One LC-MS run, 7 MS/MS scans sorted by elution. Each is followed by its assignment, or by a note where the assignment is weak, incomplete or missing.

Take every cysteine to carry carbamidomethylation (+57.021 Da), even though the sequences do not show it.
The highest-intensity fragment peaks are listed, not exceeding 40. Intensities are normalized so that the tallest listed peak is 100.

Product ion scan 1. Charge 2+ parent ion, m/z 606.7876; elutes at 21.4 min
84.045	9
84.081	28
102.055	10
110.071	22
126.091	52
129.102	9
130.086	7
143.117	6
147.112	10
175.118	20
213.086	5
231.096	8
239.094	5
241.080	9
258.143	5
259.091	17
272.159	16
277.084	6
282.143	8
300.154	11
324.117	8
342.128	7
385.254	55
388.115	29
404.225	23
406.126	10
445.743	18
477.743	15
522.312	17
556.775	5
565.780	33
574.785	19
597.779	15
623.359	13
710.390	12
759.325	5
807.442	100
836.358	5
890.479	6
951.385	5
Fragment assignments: 175.118 y1 | 385.254 y3 | 522.312 y4 | 623.359 y5 | 710.390 y6 | 807.442 y7 | 404.225 y7^2 | 477.743 y8^2 | 259.091 b2 | 406.126 b3 | 890.479 y8-64 | 445.743 y8-64^2 | 241.080 b2-18 | 342.128 b3-64 | 388.115 b3-18 | 102.055 a1 | 231.096 a2 | 574.785 prec-64^2 | 597.779 prec-18^2 | 277.084 int. EM[+15.9949] | 84.045 imm. E-18 | 110.071 imm. H
Call: EEM[+15.9949]PSTHPIR
Estimated confidence: very strong
Competing matches: n/a
Chemical formula: C50H81N15O18S | Order not fixed by the main ion series: P8-I9

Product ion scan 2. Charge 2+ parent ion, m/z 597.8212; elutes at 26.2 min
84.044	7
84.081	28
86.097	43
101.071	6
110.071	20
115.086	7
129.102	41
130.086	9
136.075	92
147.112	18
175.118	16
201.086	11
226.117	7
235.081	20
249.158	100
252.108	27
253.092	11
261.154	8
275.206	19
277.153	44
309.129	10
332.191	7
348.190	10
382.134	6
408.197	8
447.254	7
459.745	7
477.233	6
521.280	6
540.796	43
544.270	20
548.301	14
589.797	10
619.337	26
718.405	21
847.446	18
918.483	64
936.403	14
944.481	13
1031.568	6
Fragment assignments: 147.112 y1 | 275.206 y2 | 447.254 y4 | 548.301 y5 | 619.337 y6 | 718.405 y7 | 847.446 y8 | 918.483 y9 | 459.745 y9^2 | 1031.568 y10 | 277.153 b2 | 348.190 b3 | 477.233 b4 | 129.102 y1-18 | 130.086 y1-17 | 249.158 a2 | 201.086 int. AE | 84.044 imm. E-18 | 84.081 imm. K-17 | 86.097 imm. L/I | 136.075 imm. Y
Call: YLAEVATGDKK
Estimated confidence: very strong
Competing matches: n/a
Chemical formula: C53H87N13O18 | Order not fixed by the main ion series: G8-D9

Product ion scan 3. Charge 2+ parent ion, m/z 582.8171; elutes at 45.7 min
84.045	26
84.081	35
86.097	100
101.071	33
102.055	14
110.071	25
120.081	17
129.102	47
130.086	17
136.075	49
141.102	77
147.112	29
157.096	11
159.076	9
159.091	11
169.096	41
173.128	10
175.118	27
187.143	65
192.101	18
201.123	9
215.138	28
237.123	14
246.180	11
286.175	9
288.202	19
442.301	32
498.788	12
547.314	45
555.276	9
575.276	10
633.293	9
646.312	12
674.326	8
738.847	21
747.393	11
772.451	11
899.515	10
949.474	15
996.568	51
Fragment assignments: 147.112 y1 | 772.451 y7 | 747.393 b6 | 129.102 y1-18 | 130.086 y1-17 | 201.123 y2-17 | 237.123 a2 | 84.045 imm. E-18 | 84.081 imm. K-17 | 86.097 imm. L/I | 101.071 imm. Q | 102.055 imm. E | 136.075 imm. Y
Call: YTQLQIEAAK
Estimated confidence: moderate
Competing matches: n/a

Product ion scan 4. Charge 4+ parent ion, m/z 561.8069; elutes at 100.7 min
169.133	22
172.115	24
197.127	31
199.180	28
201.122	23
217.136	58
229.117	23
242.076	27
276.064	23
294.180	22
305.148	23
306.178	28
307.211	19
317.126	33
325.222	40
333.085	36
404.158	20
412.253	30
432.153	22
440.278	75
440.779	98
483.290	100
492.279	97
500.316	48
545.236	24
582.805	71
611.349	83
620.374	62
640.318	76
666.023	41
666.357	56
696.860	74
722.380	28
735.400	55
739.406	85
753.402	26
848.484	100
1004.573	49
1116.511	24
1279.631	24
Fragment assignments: 294.180 y2 | 492.279 y4 | 620.374 y5 | 735.400 y6 | 848.484 y7 | 1004.573 y9 | 582.805 y10^2 | 1279.631 y11 | 640.318 y11^2 | 696.860 y12^2 | 753.402 y13^2 | 325.222 b3 | 412.253 b4 | 483.290 b5 | 611.349 b6 | 306.178 b6^2 | 739.406 b7 | 307.211 b3-18 | 722.380 b7-17 | 169.133 int. PV-28 | 197.127 int. PV | 201.122 int. LD-28 | 229.117 int. LD | 276.064 int. DC | 317.126 int. CGV | 333.085 int. DCG | 432.153 int. DCGV
Call: KPVSAQQLLDCGVLDKPTFK
Estimated confidence: very strong
Competing matches: n/a
Chemical formula: C100H166N26O30S | Order not fixed by the main ion series: K1-V3, G12-V13, P17-T18, F19-K20

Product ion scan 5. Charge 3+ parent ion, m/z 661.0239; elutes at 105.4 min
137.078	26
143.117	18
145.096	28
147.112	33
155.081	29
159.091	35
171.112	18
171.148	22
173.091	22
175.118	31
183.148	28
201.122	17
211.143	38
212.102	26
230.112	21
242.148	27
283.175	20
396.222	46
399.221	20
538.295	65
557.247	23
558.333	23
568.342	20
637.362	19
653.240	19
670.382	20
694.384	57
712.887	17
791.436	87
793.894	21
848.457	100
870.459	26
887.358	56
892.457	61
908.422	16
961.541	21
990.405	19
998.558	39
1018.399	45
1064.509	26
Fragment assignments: 147.112 y1 | 712.887 y13^2 | 870.459 y16^2 | 242.148 b2 | 173.091 y3-18^2
Call: LQSDISPLHQSLSVLSEK
Estimated confidence: weak
Competing matches: n/a

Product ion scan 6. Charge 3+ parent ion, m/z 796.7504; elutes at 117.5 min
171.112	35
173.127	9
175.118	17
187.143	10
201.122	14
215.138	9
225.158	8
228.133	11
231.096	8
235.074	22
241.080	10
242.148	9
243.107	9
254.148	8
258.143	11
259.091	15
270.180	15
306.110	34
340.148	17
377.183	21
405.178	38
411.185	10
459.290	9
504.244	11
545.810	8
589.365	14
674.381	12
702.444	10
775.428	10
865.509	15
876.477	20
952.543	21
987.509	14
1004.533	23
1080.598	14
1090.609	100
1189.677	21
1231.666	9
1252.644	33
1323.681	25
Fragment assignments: 459.290 y4 | 674.381 y6 | 775.428 y7 | 876.477 y8 | 1004.533 y9 | 1231.666 y11 | 259.091 b2 | 258.143 y2-17 | 987.509 y9-17 | 241.080 b2-18 | 340.148 b3-18 | 411.185 b4-18 | 231.096 a2
Call: EEVASTLEAVQNIQTTSQALQK
Estimated confidence: strong
Competing matches: n/a
Chemical formula: C100H170N28O39 | Order not fixed by the main ion series: V3-Q11, N12-I13, S17-Q18, A19-K22
Probably co-isolated: SM[+15.9949]AVVPPISLSTTFK, charge 2, m/z 797.43; its peaks: 235.074 b2 | 306.110 b3 | 405.178 b4 | 504.244 b5 | 1090.609 y10 | 1189.677 y11

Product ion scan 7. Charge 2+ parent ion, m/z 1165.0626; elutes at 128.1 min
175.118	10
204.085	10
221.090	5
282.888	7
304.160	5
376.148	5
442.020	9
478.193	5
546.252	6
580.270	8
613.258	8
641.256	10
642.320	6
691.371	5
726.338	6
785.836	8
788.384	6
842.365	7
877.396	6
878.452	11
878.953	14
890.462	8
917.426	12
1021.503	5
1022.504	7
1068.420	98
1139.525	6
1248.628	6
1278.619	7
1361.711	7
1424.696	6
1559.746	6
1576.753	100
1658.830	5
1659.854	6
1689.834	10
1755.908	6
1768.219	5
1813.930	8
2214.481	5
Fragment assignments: 175.118 y1 | 691.371 y6 | 890.462 y8 | 1021.503 y9 | 1248.628 y11 | 1361.711 y12 | 1658.830 y15 | 1755.908 y16 | 878.452 y16^2 | 878.953 y16^2 isotope
Call: GWASDGPPAELNIMAQSTSIQR
Estimated confidence: strong
Competing matches: n/a
Chemical formula: C99H157N29O34S | Order not fixed by the main ion series: G1-G6, P8-E10, N12-I13, A15-Q16, S17-Q21

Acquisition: The origin of the sample is Sparus aurata. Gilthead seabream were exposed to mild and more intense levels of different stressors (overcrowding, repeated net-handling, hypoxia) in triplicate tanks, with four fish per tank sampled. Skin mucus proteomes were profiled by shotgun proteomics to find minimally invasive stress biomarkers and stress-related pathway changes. Conditions of this sample: material: skin mucus; treatment: hypoxia. Proteins were subjected to digestion with trypsin. What were the spectra measured on? Q Exactive.